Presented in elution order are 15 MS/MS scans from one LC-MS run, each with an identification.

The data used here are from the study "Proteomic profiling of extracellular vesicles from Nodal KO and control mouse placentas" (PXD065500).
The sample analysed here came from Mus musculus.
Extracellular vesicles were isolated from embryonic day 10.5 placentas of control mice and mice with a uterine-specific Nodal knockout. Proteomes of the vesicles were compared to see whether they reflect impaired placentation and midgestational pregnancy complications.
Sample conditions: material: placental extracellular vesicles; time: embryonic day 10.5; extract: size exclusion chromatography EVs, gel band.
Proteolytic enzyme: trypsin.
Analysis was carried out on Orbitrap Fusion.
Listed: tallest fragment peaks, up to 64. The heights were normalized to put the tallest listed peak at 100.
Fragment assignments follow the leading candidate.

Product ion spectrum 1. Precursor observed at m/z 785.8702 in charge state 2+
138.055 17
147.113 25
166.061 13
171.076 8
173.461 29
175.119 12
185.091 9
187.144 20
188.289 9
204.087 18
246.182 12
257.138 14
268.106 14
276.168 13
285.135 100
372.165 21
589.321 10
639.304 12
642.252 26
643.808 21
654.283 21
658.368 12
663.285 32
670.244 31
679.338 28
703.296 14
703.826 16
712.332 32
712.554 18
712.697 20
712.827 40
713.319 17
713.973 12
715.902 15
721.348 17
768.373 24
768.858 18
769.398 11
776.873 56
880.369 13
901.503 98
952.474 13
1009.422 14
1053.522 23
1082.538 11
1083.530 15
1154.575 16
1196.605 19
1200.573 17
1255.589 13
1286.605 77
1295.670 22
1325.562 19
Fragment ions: [(147.113, "y1"), (246.182, "y2"), (901.503, "y8"), (1286.605, "y11"), (643.808, "y11++"), (712.332, "y12++"), (285.135, "b2"), (372.165, "b3"), (670.244, "b5"), (880.369, "b7"), (1009.422, "b8"), (1325.562, "b11"), (663.285, "b11++"), (712.827, "b12++"), (654.283, "b11-H2O++"), (257.138, "a2"), (642.252, "a5"), (776.873, "parent-H2O++"), (713.319, "b12++ isotope")]
Suggested sequence: FHSC[+58.0055]HPLETTNVK
Certainty: probable
Taxon: Mus musculus | Neutral mass: 1569.726 Da

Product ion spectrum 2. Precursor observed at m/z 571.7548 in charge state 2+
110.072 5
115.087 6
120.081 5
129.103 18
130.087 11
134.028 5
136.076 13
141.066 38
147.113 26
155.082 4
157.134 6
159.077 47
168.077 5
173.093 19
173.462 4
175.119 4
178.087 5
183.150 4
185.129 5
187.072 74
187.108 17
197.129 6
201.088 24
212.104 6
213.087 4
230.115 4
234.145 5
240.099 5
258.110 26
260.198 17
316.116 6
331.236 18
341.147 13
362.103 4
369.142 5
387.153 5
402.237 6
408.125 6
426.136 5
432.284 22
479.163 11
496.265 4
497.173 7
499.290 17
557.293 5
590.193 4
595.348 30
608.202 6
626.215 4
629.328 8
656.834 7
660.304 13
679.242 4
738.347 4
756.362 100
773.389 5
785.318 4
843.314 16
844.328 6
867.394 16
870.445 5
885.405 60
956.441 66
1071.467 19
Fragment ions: [(147.113, "y1"), (260.198, "y2"), (331.236, "y3"), (432.284, "y4"), (595.348, "y5"), (756.362, "y6"), (885.405, "y7"), (956.441, "y8"), (1071.467, "y9"), (187.072, "b2"), (258.110, "b3"), (387.153, "b4"), (129.103, "y1-H2O"), (130.087, "y1-NH3"), (738.347, "y6-H2O"), (867.394, "y7-H2O"), (240.099, "b3-H2O"), (369.142, "b4-H2O"), (159.077, "a2"), (230.115, "a3"), (155.082, "internal-TA-H2O"), (157.134, "internal-AL-CO"), (173.093, "internal-TA"), (185.129, "internal-AL"), (201.088, "internal-AE"), (316.116, "internal-DAE"), (362.103, "internal-AEC[+58.0055]"), (408.125, "internal-C[+58.0055]YT-H2O"), (426.136, "internal-C[+58.0055]YT"), (497.173, "internal-C[+58.0055]YTA"), (136.076, "immonium Y")]
Suggested sequence: ADAEC[+58.0055]YTALK
Certainty: probable
Taxon: Mus musculus | Neutral mass: 1141.495 Da

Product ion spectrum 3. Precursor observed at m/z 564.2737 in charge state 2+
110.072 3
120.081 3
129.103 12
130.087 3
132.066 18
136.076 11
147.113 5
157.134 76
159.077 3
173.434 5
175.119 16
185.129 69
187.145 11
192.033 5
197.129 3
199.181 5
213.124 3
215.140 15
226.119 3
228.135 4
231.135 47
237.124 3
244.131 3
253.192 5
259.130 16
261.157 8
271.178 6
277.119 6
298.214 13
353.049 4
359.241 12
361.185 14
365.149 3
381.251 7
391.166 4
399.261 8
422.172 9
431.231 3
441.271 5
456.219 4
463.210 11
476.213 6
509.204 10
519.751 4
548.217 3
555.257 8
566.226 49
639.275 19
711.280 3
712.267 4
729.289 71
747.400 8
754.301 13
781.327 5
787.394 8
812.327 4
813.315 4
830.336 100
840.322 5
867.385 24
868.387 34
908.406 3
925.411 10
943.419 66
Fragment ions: [(147.113, "y1"), (261.157, "y2"), (422.172, "y3"), (509.204, "y4"), (566.226, "y5"), (729.289, "y6"), (365.149, "y6++"), (830.336, "y7"), (943.419, "y8"), (185.129, "b2"), (298.214, "b3"), (399.261, "b4"), (129.103, "y1-H2O"), (130.087, "y1-NH3"), (244.131, "y2-NH3"), (548.217, "y5-H2O"), (711.280, "y6-H2O"), (712.267, "y6-NH3"), (812.327, "y7-H2O"), (813.315, "y7-NH3"), (925.411, "y8-H2O"), (463.210, "y8-H2O++"), (519.751, "y9-H2O++"), (381.251, "b4-H2O"), (157.134, "a2"), (187.145, "internal-LT-CO"), (197.129, "internal-LT-H2O"), (215.140, "internal-LT"), (136.076, "immonium Y")]
Suggested sequence: ALLTYGSC[+58.0055]NK
Certainty: probable
Taxon: Mus musculus | Neutral mass: 1126.533 Da

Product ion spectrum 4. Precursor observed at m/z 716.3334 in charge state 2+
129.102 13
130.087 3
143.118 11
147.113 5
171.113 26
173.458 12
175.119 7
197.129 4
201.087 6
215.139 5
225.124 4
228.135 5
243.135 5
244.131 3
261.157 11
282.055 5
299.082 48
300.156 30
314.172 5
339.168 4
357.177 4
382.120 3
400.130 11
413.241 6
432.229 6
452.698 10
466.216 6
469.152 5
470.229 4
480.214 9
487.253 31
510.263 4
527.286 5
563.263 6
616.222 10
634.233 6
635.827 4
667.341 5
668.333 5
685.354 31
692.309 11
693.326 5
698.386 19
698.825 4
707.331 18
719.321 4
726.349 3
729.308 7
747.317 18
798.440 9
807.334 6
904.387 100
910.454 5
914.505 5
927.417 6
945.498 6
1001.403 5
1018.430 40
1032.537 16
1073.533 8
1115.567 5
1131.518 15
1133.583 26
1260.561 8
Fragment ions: [(147.113, "y1"), (261.157, "y2"), (487.253, "y4"), (685.354, "y6"), (798.440, "y7"), (1032.537, "y9"), (1133.583, "y10"), (635.827, "y11++"), (299.082, "b2"), (400.130, "b3"), (634.233, "b5"), (747.317, "b6"), (129.102, "y1-H2O"), (130.087, "y1-NH3"), (244.131, "y2-NH3"), (470.229, "y4-NH3"), (667.341, "y6-H2O"), (668.333, "y6-NH3"), (1115.567, "y10-H2O"), (382.120, "b3-H2O"), (469.152, "b4-H2O"), (616.222, "b5-H2O"), (729.308, "b6-H2O"), (719.321, "a6"), (707.331, "parent-H2O++")]
Suggested sequence: C[+58.0055]HTSFLPTPENK
Certainty: probable
Neutral mass: 1430.652 Da

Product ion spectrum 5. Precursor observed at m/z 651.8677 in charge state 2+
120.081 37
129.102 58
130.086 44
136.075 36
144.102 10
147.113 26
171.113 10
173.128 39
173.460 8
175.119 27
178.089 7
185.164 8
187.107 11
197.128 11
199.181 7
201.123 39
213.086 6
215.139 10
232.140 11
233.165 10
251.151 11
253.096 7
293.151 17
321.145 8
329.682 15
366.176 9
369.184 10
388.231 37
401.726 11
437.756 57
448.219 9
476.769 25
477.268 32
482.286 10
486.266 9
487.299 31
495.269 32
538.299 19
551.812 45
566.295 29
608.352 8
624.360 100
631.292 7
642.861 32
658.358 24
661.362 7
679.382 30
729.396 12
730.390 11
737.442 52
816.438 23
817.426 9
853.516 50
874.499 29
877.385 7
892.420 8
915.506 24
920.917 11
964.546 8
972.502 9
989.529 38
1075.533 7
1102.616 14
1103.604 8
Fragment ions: [(175.119, "y1"), (232.140, "y2"), (388.231, "y4"), (487.299, "y5"), (624.360, "y6"), (737.442, "y7"), (874.499, "y8"), (437.756, "y8++"), (989.529, "y9"), (495.269, "y9++"), (1102.616, "y10"), (551.812, "y10++"), (608.352, "y11++"), (201.123, "b2"), (566.295, "b5"), (679.382, "b6"), (816.438, "b7"), (915.506, "b8"), (486.266, "y9-H2O++"), (661.362, "b6-H2O"), (173.128, "a2"), (538.299, "a5"), (642.861, "parent-H2O++"), (251.151, "internal-HL"), (253.096, "internal-DH"), (366.176, "internal-LDH"), (1103.604, "y10 isotope")]
Suggested sequence: SLLDHLHVGVGR
Certainty: secure
Modifications: none | Explained intensity: 56% | Taxon: Mus musculus | Neutral mass: 1301.721 Da

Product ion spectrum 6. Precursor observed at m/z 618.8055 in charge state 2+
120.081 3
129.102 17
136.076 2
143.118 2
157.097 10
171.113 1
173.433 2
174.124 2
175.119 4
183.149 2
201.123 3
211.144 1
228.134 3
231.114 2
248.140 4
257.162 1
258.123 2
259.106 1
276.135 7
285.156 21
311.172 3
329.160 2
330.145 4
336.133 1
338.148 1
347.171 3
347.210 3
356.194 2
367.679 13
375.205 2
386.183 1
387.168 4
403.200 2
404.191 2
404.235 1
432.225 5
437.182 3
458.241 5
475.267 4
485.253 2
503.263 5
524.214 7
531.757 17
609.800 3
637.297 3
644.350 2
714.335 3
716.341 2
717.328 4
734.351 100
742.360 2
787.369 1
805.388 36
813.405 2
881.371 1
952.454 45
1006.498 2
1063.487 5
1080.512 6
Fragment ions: [(175.119, "y1"), (336.133, "y2"), (437.182, "y3"), (524.214, "y4"), (637.297, "y5"), (734.351, "y6"), (367.679, "y6++"), (805.388, "y7"), (403.200, "y7++"), (952.454, "y8"), (1080.512, "y9"), (157.097, "b2"), (285.156, "b3"), (432.225, "b4"), (503.263, "b5"), (716.341, "y6-H2O"), (717.328, "y6-NH3"), (1063.487, "y9-NH3"), (531.757, "y9-H2O++"), (485.253, "b5-H2O"), (129.102, "a2"), (257.162, "a3"), (404.235, "a4"), (475.267, "a5"), (609.800, "parent-H2O++"), (183.149, "internal-PL-CO"), (201.123, "internal-LS"), (211.144, "internal-PL"), (228.134, "internal-VQ"), (248.140, "internal-QF-CO"), (276.135, "internal-QF"), (347.171, "internal-QFA"), (375.205, "internal-VQF"), (120.081, "immonium F")]
Suggested sequence: GVQFAPLSTC[+58.0055]R
Certainty: probable
Taxon: Mus musculus | Neutral mass: 1235.596 Da

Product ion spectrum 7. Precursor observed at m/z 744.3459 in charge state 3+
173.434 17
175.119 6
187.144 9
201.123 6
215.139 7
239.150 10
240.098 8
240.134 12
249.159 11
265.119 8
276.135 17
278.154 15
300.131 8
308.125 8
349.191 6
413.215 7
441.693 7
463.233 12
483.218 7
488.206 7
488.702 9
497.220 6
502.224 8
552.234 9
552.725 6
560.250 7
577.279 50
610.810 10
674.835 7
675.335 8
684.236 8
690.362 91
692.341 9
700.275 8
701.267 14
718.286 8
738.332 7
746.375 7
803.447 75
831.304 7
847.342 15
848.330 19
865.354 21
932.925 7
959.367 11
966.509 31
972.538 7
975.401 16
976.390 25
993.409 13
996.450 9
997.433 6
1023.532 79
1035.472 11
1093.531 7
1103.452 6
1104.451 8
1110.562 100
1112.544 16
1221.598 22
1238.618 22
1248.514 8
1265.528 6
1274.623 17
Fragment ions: [(278.154, "y2"), (349.191, "y3"), (463.233, "y4"), (577.279, "y5"), (690.362, "y6"), (803.447, "y7"), (966.509, "y8"), (1023.532, "y9"), (1110.562, "y10"), (1238.618, "y11"), (718.286, "b6"), (865.354, "b7"), (993.409, "b8"), (1265.528, "b11"), (560.250, "y5-NH3"), (1093.531, "y10-NH3"), (1221.598, "y11-NH3"), (610.810, "y11-H2O++"), (674.835, "y12-H2O++"), (675.335, "y12-NH3++"), (239.150, "b2-H2O"), (240.134, "b2-NH3"), (483.218, "b4-NH3"), (700.275, "b6-H2O"), (847.342, "b7-H2O"), (848.330, "b7-NH3"), (975.401, "b8-H2O"), (976.390, "b8-NH3"), (488.206, "b8-H2O++"), (488.702, "b8-NH3++"), (1103.452, "b9-H2O"), (1104.451, "b9-NH3"), (552.234, "b9-H2O++"), (552.725, "b9-NH3++"), (932.925, "b16-H2O++"), (276.135, "internal-FQ"), (300.131, "internal-NNA"), (308.125, "internal-SGY"), (413.215, "internal-LNNA")]
Suggested sequence: QKENGC[+58.0055]FQQSGYLLNNAMK
Certainty: probable
Taxon: Mus musculus | Neutral mass: 2230.016 Da

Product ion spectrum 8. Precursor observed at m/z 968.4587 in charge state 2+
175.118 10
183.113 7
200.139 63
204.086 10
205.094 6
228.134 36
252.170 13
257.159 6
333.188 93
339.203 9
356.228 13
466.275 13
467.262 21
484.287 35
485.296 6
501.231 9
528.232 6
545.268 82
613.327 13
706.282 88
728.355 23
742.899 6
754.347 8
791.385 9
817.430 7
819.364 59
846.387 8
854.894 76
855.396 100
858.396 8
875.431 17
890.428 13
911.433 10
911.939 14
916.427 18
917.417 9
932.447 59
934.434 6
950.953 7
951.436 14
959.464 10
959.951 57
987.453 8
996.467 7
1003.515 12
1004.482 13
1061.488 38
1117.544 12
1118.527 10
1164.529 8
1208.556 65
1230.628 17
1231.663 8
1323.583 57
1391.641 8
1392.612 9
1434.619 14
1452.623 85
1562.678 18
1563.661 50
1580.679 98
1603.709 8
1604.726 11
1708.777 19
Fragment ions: [(175.118, "y1"), (333.188, "y3"), (545.268, "y5"), (706.282, "y6"), (819.364, "y7"), (932.447, "y8"), (1061.488, "y9"), (1208.556, "y10"), (1323.583, "y11"), (1452.623, "y12"), (1580.679, "y13"), (1708.777, "y14"), (854.894, "y14++"), (911.433, "y15++"), (228.134, "b2"), (356.228, "b3"), (484.287, "b4"), (613.327, "b5"), (728.355, "b6"), (875.431, "b7"), (1117.544, "b9"), (1230.628, "b10"), (1391.641, "b11"), (1603.709, "b13"), (528.232, "y5-NH3"), (1434.619, "y12-H2O"), (1562.678, "y13-H2O"), (1563.661, "y13-NH3"), (846.387, "y14-NH3++"), (339.203, "b3-NH3"), (466.275, "b4-H2O"), (467.262, "b4-NH3"), (858.396, "b7-NH3"), (200.139, "a2"), (959.951, "parent-NH3++"), (257.159, "internal-KQ"), (501.231, "internal-KQED"), (485.296, "b4 isotope"), (855.396, "y14++ isotope"), (911.939, "y15++ isotope"), (1604.726, "b13 isotope")]
Suggested sequence: NLKQEDFELLC[+58.0055]PDGTR
Certainty: probable
Neutral mass: 1934.903 Da

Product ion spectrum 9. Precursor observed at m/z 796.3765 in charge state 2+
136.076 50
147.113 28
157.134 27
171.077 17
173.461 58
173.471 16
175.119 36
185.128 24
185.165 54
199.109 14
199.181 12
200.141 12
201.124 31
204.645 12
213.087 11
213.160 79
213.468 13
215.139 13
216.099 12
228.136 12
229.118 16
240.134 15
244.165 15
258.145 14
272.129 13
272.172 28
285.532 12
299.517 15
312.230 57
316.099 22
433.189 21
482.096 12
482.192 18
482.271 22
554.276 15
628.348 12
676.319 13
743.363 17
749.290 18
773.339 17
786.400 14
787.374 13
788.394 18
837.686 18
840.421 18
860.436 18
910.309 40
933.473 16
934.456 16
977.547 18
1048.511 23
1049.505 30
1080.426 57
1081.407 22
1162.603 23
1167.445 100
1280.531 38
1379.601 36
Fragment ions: [(175.119, "y1"), (272.172, "y2"), (433.189, "y3"), (749.290, "y6"), (910.309, "y7"), (1080.426, "y9"), (1167.445, "y10"), (1280.531, "y11"), (1379.601, "y12"), (213.160, "b2"), (312.230, "b3"), (185.165, "a2"), (787.374, "parent-H2O++"), (201.124, "internal-LS"), (240.134, "internal-LSG-H2O"), (258.145, "internal-LSG")]
Suggested sequence: VIVLSGLC[+58.0055]SNDC[+58.0055]PR
Certainty: probable
Taxon: Mus musculus | Neutral mass: 1590.738 Da

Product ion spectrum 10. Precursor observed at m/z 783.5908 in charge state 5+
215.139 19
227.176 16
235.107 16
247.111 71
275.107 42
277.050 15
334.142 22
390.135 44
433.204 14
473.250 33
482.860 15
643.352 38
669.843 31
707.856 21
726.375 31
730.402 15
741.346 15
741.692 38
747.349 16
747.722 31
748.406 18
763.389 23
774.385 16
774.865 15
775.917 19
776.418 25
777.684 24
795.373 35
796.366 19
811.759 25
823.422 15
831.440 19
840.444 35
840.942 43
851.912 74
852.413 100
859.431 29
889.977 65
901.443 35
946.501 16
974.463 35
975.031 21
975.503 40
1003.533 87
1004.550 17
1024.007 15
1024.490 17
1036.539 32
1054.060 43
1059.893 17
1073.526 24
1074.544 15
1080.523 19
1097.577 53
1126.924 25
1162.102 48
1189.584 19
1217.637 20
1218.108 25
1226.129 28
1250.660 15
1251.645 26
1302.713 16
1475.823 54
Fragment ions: [(473.250, "y4"), (643.352, "y6"), (859.431, "y8"), (974.463, "y9"), (1073.526, "y10"), (669.843, "y12++"), (726.375, "y13++"), (775.917, "y14++"), (840.444, "y15++"), (889.977, "y16++"), (946.501, "y17++"), (975.031, "y18++"), (1003.533, "y19++"), (1054.060, "y20++"), (1097.577, "y21++"), (1162.102, "y22++"), (1226.129, "y23++"), (275.107, "b2"), (390.135, "b3"), (796.366, "b14++"), (831.440, "y15-H2O++"), (1217.637, "y23-NH3++"), (247.111, "a2"), (215.139, "internal-TI"), (235.107, "internal-FS"), (277.050, "internal-C[+58.0055]D"), (776.418, "y14++ isotope"), (840.942, "y15++ isotope"), (1074.544, "y10 isotope")]
Suggested sequence: IC[+58.0055]DFSNASKPQTIQESTGGIVEVLHKVDSEGISPNR
Certainty: probable
Taxon: Mus musculus | Neutral mass: 3912.918 Da

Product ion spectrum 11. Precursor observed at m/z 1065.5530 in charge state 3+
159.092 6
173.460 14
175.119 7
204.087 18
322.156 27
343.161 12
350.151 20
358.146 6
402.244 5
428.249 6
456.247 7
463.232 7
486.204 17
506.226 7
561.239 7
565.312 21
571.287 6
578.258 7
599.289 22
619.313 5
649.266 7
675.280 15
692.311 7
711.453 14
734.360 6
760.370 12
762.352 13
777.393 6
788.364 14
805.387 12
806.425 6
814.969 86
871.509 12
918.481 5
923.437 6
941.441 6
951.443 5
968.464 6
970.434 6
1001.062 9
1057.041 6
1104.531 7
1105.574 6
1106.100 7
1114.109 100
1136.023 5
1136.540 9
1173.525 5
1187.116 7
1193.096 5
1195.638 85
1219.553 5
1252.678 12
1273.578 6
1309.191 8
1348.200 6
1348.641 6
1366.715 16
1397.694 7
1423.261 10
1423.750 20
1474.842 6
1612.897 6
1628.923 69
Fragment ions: [(175.119, "y1"), (402.244, "y3"), (711.453, "y6"), (1474.842, "y13"), (1628.923, "y15"), (814.969, "y15++"), (871.509, "y16++"), (1001.062, "y18++"), (1114.109, "y20++"), (1195.638, "y21++"), (1309.191, "y23++"), (1366.715, "y24++"), (1423.261, "y25++"), (350.151, "b2"), (463.232, "b3"), (578.258, "b4"), (692.311, "b5"), (805.387, "b6"), (968.464, "b7"), (1187.116, "y21-NH3++"), (675.280, "b5-NH3"), (788.364, "b6-NH3"), (951.443, "b7-NH3"), (322.156, "a2"), (777.393, "a6"), (343.161, "internal-LDN"), (358.146, "internal-PEM"), (456.247, "internal-LDNI"), (486.204, "internal-PEMQ"), (506.226, "internal-YLDN"), (565.312, "internal-PGPNAK"), (599.289, "internal-PEMQI"), (159.092, "immonium W"), (1423.750, "y25++ isotope")]
Suggested sequence: WYLDNIYPEMQIPGPNAKPQQPVLINR
Certainty: secure
Modifications: none | Explained intensity: 75% | Taxon: Mus musculus | Neutral mass: 3193.637 Da

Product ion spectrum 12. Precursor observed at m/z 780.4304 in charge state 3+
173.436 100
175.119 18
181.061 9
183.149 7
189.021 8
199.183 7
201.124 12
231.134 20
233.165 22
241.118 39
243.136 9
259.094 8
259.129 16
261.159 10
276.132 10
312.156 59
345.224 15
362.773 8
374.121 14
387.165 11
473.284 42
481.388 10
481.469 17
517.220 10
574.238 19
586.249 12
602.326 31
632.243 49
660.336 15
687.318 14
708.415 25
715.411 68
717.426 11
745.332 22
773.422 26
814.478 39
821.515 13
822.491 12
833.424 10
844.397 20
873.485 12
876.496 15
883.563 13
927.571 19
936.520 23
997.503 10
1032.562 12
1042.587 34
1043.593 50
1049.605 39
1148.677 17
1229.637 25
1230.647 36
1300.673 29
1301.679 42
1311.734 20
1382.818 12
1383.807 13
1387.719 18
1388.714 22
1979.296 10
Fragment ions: [(175.119, "y1"), (708.415, "y6"), (936.520, "y8"), (1049.605, "y9"), (1148.677, "y10"), (1311.734, "y11"), (261.159, "b2"), (1032.562, "y9-NH3"), (233.165, "a2")]
Suggested sequence: IFQEAPSALAYVLDISPVLHR
Certainty: secure
Modifications: none | Explained intensity: 14% | Taxon: Mus musculus | Neutral mass: 2338.269 Da

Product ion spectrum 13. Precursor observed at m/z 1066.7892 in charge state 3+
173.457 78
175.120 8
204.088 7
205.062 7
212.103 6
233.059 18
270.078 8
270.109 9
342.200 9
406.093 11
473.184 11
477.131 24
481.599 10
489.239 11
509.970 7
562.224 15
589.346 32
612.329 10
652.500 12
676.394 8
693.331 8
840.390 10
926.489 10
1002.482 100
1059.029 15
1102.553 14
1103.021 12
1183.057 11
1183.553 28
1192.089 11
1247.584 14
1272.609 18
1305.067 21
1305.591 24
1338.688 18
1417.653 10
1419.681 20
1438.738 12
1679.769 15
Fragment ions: [(175.120, "y1"), (589.346, "y5"), (1272.609, "y11"), (1419.681, "y12"), (1679.769, "y14"), (840.390, "y14++"), (1002.482, "y17++"), (1059.029, "y18++"), (1102.553, "y19++"), (1183.057, "y20++"), (1247.584, "y21++"), (1305.067, "y22++"), (233.059, "b2"), (477.131, "b4"), (205.062, "a2"), (212.103, "internal-PN"), (406.093, "internal-C[+58.0055]ED"), (473.184, "internal-EDID"), (1183.553, "y20++ isotope")]
Suggested sequence: AC[+58.0055]EDIDEC[+58.0055]SLPNIC[+58.0055]VFGTC[+58.0055]HNLPGLFR
Certainty: probable
Taxon: Mus musculus | Neutral mass: 3197.346 Da

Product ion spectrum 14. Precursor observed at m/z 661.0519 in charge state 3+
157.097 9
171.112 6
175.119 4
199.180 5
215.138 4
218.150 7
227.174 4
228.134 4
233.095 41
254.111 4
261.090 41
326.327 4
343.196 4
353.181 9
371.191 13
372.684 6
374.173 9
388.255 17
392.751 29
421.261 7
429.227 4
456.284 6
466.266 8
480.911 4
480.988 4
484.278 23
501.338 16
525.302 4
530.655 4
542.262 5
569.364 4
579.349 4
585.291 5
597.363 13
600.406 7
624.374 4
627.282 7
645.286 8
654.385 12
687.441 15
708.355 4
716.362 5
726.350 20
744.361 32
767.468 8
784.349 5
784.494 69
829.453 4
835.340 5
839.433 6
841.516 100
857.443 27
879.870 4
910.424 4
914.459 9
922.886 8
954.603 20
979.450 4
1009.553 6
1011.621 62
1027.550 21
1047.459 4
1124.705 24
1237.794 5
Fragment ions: [(218.150, "y2"), (388.255, "y4"), (501.338, "y5"), (600.406, "y6"), (687.441, "y7"), (784.494, "y8"), (392.751, "y8++"), (841.516, "y9"), (421.261, "y9++"), (954.603, "y10"), (1011.621, "y11"), (1124.705, "y12"), (1237.794, "y13"), (261.090, "b2"), (374.173, "b3"), (645.286, "b6"), (744.361, "b7"), (857.443, "b8"), (1027.550, "b10"), (767.468, "y8-NH3"), (627.282, "b6-H2O"), (726.350, "b7-H2O"), (839.433, "b8-H2O"), (233.095, "a2"), (716.362, "a7"), (829.453, "a8"), (171.112, "internal-IG"), (199.180, "internal-II-CO"), (227.174, "internal-II"), (228.134, "internal-GLG"), (371.191, "internal-PSSV"), (484.278, "internal-PSSVI"), (597.363, "internal-PSSVII")]
Suggested sequence: C[+58.0055]VLPSSVIIGLGPSVLGLAK
Certainty: probable
Taxon: Mus musculus | Neutral mass: 1980.134 Da

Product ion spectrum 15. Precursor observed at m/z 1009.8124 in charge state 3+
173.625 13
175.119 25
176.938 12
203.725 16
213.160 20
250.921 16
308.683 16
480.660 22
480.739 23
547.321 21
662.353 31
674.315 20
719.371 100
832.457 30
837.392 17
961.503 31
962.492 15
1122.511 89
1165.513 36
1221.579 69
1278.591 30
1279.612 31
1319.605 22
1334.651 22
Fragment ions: [(175.119, "y1"), (547.321, "y5"), (662.353, "y6"), (719.371, "y7"), (832.457, "y8"), (961.503, "y9"), (1122.511, "y10"), (1221.579, "y11"), (1334.651, "y12"), (213.160, "b2"), (1165.513, "b10"), (1278.591, "b11"), (962.492, "y9 isotope"), (1279.612, "b11 isotope")]
Suggested sequence: VLC[+58.0055]SPVESEYISAEQIVC[+58.0055]EIGDASTLR
Certainty: probable
Taxon: Mus musculus | Neutral mass: 3026.415 Da